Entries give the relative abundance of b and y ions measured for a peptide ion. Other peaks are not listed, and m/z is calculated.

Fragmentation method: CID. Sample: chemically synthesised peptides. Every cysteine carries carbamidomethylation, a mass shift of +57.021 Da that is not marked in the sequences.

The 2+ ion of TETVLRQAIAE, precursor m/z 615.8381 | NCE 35
219.098 27 y(2)
231.098 3 b(2)
332.145 10 b(3)
403.219 4 y(4)
414.732 2 b(7)^2
431.214 3 b(4)
450.251 6 b(8)^2
500.793 7 y(9)^2
506.793 31 b(9)^2
531.277 6 y(5)
542.311 75 b(10)^2
544.298 7 b(5)
565.314 2 y(10)^2
687.378 13 y(6)
700.399 7 b(6)
800.462 9 y(7)
828.457 6 b(7)
899.495 34 b(8)
1000.579 11 y(9)
1012.579 100 b(9)
1083.616 11 b(10)

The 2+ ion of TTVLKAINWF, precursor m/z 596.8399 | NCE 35
203.103 2 b(2)
302.171 5 b(3)
352.166 7 y(2)
415.255 3 b(4)
466.208 24 y(3)
495.792 8 y(8)^2
514.300 20 b(9)^2
543.350 6 b(5)
546.316 100 y(9)^2
579.293 21 y(4)
614.387 3 b(6)
650.330 2 y(5)
727.471 27 b(7)
778.425 7 y(6)
841.514 12 b(8)
891.509 8 y(7)
990.577 9 y(8)
1027.594 6 b(9)

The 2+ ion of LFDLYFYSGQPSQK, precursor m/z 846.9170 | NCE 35
261.160 2 b(2)
275.171 2 y(2)
362.203 4 y(3)
376.187 15 b(3)
459.256 93 y(4)
489.271 6 b(4)
521.254 4 y(9)^2
587.315 13 y(5)
602.785 3 y(10)^2
644.336 29 y(6)
652.334 21 b(5)
659.327 2 y(11)^2
716.841 11 y(12)^2
731.368 51 y(7)
790.375 8 y(13)^2
799.403 25 b(6)
894.432 53 y(8)
962.466 26 b(7)
1041.500 67 y(9)
1049.498 16 b(8)
1106.519 11 b(9)
1204.563 34 y(10)
1234.578 100 b(10)
1317.647 7 y(11)
1331.631 2 b(11)
1418.663 2 b(12)
1432.674 9 y(12)
1546.721 10 b(13)

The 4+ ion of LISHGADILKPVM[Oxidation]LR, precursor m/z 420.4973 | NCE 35
227.175 4 b(2)
316.183 3 y(5)^2
347.680 1 b(7)^2
404.222 3 b(8)^2
436.773 2 y(7)^2
455.927 3 y(12)^3
484.938 100 y(13)^3
493.315 3 y(8)^2
522.633 34 y(14)^3
550.828 4 y(9)^2
614.858 5 y(11)^2
631.360 5 y(5)
694.352 3 b(7)

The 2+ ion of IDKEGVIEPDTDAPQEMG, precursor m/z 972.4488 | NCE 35
357.213 1 b(3)
486.256 7 b(4)
543.277 2 b(5)
561.234 26 y(5)
599.304 2 b(11)^2
632.271 13 y(6)
642.346 18 b(6)
656.817 3 b(12)^2
740.862 1 b(14)^2
747.298 2 y(7)
755.430 39 b(7)
804.891 8 b(15)^2
848.345 8 y(8)
858.393 5 y(16)^2
869.413 24 b(16)^2
884.472 88 b(8)
915.907 3 y(17)^2
934.933 33 b(17)^2
963.372 4 y(9)
981.525 3 b(9)
1060.425 100 y(10)
1096.552 10 b(10)
1189.468 36 y(11)
1197.600 3 b(11)
1302.552 13 y(12)
1312.627 16 b(12)
1383.664 24 b(13)
1458.642 3 y(14)
1587.684 2 y(15)
1608.775 2 b(15)

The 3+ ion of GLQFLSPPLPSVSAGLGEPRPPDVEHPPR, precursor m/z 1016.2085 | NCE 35
446.240 2 b(4)
559.324 4 b(5)
646.356 9 b(6)
648.844 2 y(11)^2
734.394 2 y(6)
862.447 1 y(16)^2
953.545 5 b(9)
955.498 1 y(18)^2
999.014 3 y(19)^2
1047.540 5 y(20)^2
1152.608 6 y(22)^2
1201.135 100 y(23)^2
1244.651 58 y(24)^2
1301.193 11 y(25)^2
1374.727 6 y(26)^2

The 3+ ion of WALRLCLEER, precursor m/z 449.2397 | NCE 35
175.119 2 y(1)
258.124 7 b(2)
304.162 13 y(2)
353.663 2 y(5)^2
400.715 2 b(6)^2
433.204 4 y(3)
488.256 10 y(7)^2
521.779 3 b(8)^2
544.798 100 y(8)^2
546.288 8 y(4)
580.316 75 y(9)^2

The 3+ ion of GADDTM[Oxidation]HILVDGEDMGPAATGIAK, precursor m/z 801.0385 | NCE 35
244.093 1 b(3)
331.234 3 y(3)
359.120 2 b(4)
364.719 10 y(8)^2
372.634 1 b(7)^2
388.255 6 y(4)
393.229 3 y(9)^2
429.177 2 b(8)^2
458.750 5 y(10)^2
460.167 1 b(5)
485.719 3 b(9)^2
489.303 12 y(5)
516.263 5 y(11)^2
535.253 7 b(10)^2
560.340 9 y(6)
580.784 3 y(12)^2
592.766 8 b(11)^2
607.203 3 b(6)
609.295 2 y(13)^2
621.277 4 b(12)^2
631.377 8 y(7)
666.809 15 y(14)^2
716.343 20 y(15)^2
728.430 96 y(8)
743.312 49 b(14)^2
744.262 21 b(7)
772.885 11 y(16)^2
785.452 100 y(9)
808.832 1 b(15)^2
829.427 6 y(17)^2
837.343 54 b(16)^2
857.346 9 b(8)
885.869 9 b(17)^2
916.492 24 y(10)
921.388 10 b(18)^2
956.906 17 b(19)^2
970.430 16 b(9)
971.474 9 y(19)^2
1007.430 13 b(20)^2
1021.998 3 y(20)^2
1031.519 27 y(11)
1035.941 2 b(21)^2
1069.498 22 b(10)
1079.511 8 y(21)^2
1092.483 21 b(22)^2
1128.001 18 b(23)^2
1137.025 2 y(22)^2
1160.562 2 y(12)
1184.525 6 b(11)
1217.583 7 y(13)
1241.547 2 b(12)
1332.610 3 y(14)
1370.589 3 b(13)
1485.616 2 b(14)
1673.678 3 b(16)

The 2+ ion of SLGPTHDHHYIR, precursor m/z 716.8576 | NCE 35
258.145 1 b(3)
288.203 2 y(2)
451.266 9 y(3)
489.239 2 y(7)^2
539.763 2 y(8)^2
573.260 1 b(10)^2
588.325 27 y(4)
593.304 5 b(6)
616.800 50 y(10)^2
629.802 2 b(11)^2
673.342 4 y(11)^2
708.331 100 b(7)
725.384 31 y(5)
840.411 11 y(6)
845.390 6 b(8)
977.470 8 y(7)
982.449 5 b(9)
1078.518 2 y(8)
1145.512 2 b(10)
1175.570 1 y(9)
1232.592 2 y(10)
1258.596 5 b(11)

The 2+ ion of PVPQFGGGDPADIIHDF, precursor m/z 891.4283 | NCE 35
418.172 3 y(3)
531.256 2 y(4)
569.308 1 b(5)
644.340 4 y(5)
751.375 3 b(15)^2
793.368 100 y(15)^2
808.889 5 b(16)^2
842.902 1 y(16)^2
855.400 5 b(9)
927.457 11 y(8)
1138.516 2 b(12)
1156.527 1 y(11)
1213.548 4 y(12)
1251.600 1 b(13)
1360.617 3 y(13)
1364.684 2 b(14)
1585.728 2 y(15)

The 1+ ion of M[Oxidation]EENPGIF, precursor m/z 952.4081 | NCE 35
406.128 2 b(3)
433.245 15 y(4)
520.171 20 b(4)
547.287 6 y(5)
617.224 2 b(5)
674.245 4 b(6)
676.330 2 y(6)
787.329 100 b(7)

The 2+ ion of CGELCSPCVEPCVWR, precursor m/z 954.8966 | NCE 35
347.102 8 b(3)
361.198 6 y(2)
460.267 6 y(3)
601.776 5 y(9)^2
620.297 12 y(4)
707.249 17 b(6)
717.350 100 y(5)
781.849 2 y(12)^2
846.393 70 y(6)
945.461 35 y(7)
964.332 3 b(8)
1063.401 32 b(9)
1105.492 4 y(8)
1192.443 66 b(10)
1202.545 83 y(9)
1289.577 50 y(10)
1449.607 28 y(11)
1548.595 13 b(13)
1562.691 7 y(12)
1734.674 7 b(14)

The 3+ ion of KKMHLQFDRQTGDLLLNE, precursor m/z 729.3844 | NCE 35
262.103 6 y(2)
375.187 4 y(3)
488.271 1 y(4)
514.771 3 b(8)^2
601.356 2 y(5)
637.323 2 y(11)^2
656.851 3 b(10)^2
707.375 3 b(11)^2
793.399 10 b(13)^2
831.428 1 y(14)^2
849.941 17 b(14)^2
899.958 3 y(15)^2
906.483 63 b(15)^2
963.025 100 b(16)^2
965.478 3 y(16)^2
1020.046 25 b(17)^2
1028.535 5 b(8)
1029.526 5 y(17)^2

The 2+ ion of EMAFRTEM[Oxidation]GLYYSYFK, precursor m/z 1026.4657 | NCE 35
457.245 40 y(3)
544.277 80 y(4)
707.340 80 y(5)
865.387 100 b(7)
870.403 80 y(6)
879.879 40 b(14)^2
896.424 60 y(14)^2
961.944 40 y(15)^2
983.487 20 y(7)
1012.423 20 b(8)
1040.509 20 y(8)
1182.528 80 b(10)
1187.544 40 y(9)
1345.592 60 b(11)
1508.655 60 b(12)
1758.750 60 b(14)